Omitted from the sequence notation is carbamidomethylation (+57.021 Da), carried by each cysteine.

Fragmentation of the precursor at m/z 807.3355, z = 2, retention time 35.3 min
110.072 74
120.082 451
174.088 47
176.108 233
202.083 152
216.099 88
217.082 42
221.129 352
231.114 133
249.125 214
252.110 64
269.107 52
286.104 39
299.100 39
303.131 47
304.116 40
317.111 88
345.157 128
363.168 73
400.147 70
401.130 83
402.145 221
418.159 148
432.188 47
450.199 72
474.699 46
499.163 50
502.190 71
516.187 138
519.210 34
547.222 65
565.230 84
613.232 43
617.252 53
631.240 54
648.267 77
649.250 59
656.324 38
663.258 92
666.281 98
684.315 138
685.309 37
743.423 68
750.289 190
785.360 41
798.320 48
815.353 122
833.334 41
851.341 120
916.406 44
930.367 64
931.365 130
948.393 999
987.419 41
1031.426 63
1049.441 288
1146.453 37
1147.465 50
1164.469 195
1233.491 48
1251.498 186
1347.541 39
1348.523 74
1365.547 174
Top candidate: FTNSDTPTSFNHMD
Chance of being right: 0.99
Modified residues: none | Chemical formula: C68H96N18O26S | Calculated monoisotopic mass: 1612.6464 Da | Mass error: +6.2 ppm | Explained intensity: 86% | Residues the ladder does not order: F1-T2, H12-D14
Ion assignments: {"948.39": "y8", "120.08": "imm(F)", "221.13": "a2", "1049.44": "y9", "402.15": "y3", "249.13": "b2", "1164.47": "y10", "750.29": "y6", "1251.50": "y11", "1365.55": "y12", "202.08": "int NS", "418.16": "int TNSD", "516.19": "y4", "684.32": "int PTSFNH", "231.11": "b2-18", "931.37": "y8-17", "345.16": "b3-18", "851.34": "y7", "666.28": "b6", "663.26": "y5", "216.10": "int TN", "317.11": "int NSD", "565.23": "b5", "648.27": "b6-18", "110.07": "imm(H)", "1348.52": "y12-17", "363.17": "b3", "450.20": "b4", "547.22": "b5-18", "252.11": "int NH", "1031.43": "y9-18", "649.25": "b6-17", "617.25": "y11-18^2", "269.11": "int HM", "1147.47": "y10-18 M+1", "499.16": "y4-17", "1233.49": "y11-18", "798.32": "precursor-18^2", "303.13": "int TNS", "432.19": "b4-18", "174.09": "int NS-28", "474.70": "y8^2", "217.08": "int DT", "833.33": "y7-18", "304.12": "int SDT", "1347.54": "y12-18", "299.10": "int NSD-18", "286.10": "int SDT-18", "1146.45": "y10-18"}

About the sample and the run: Origin (species): Homo sapiens. Acquired with HCD fragmentation.